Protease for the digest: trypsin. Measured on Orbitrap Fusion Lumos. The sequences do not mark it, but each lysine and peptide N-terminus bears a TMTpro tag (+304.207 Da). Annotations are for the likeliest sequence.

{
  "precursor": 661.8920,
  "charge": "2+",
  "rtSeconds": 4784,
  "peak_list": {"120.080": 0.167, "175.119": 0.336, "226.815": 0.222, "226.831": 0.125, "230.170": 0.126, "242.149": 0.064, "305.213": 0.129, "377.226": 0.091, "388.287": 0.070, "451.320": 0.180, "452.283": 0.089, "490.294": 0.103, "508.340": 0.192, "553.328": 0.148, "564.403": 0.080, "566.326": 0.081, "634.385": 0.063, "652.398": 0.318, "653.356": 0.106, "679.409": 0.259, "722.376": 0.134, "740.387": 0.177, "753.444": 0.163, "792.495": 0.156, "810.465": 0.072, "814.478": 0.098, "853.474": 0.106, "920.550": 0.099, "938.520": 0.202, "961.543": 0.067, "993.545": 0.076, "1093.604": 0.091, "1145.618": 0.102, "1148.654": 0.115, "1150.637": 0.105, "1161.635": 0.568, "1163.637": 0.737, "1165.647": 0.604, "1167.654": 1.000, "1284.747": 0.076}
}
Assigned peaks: 175.119 -> y1 | 814.478 -> y7 | 961.543 -> y8 | 566.326 -> b3 | 679.409 -> b4 | 792.495 -> b5 | 920.550 -> b6 | 1148.654 -> b8 | 120.080 -> immonium F | 305.213 -> whole tag
Proposed sequence: GFGLLQLDR (99%)
Modifications: only the fixed ones; Share of listed intensity explained: 20%; Cleavages seen: 7 of 8; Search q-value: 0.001; Residues whose order the peaks leave open: L7-D8